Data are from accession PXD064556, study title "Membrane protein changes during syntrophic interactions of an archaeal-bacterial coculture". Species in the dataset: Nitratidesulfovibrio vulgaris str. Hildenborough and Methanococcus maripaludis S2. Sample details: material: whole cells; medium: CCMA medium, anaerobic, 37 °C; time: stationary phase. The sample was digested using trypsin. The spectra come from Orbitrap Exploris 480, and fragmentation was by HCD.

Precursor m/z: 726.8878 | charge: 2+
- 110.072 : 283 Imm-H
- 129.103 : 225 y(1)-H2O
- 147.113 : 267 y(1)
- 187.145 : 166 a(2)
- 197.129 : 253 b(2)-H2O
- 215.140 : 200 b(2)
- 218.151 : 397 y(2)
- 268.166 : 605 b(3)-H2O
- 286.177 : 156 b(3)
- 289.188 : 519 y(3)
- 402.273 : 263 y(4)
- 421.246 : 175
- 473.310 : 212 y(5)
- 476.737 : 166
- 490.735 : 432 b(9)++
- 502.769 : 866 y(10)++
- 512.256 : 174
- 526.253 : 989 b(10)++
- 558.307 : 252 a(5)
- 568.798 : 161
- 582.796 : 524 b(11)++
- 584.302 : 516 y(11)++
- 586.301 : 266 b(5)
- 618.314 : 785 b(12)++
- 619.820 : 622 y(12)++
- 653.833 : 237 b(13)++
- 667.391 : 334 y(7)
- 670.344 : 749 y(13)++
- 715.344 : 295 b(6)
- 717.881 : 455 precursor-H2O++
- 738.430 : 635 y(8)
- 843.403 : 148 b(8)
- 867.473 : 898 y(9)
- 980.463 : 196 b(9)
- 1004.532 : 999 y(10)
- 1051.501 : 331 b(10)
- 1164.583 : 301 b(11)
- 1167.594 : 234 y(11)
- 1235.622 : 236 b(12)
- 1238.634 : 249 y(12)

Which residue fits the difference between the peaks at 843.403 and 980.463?
The distance between the peaks is 137.060, which fits the residue mass of histidine (H), 137.059.

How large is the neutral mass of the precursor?
1451.761 Da, obtained as 2 × (m/z − 1.00728).

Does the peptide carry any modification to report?
No, there is none to report.

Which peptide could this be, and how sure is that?
ITAYHEAGHALAAK (firm)

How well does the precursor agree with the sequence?
Error +6.1 ppm vs. calculated m/z 726.8833.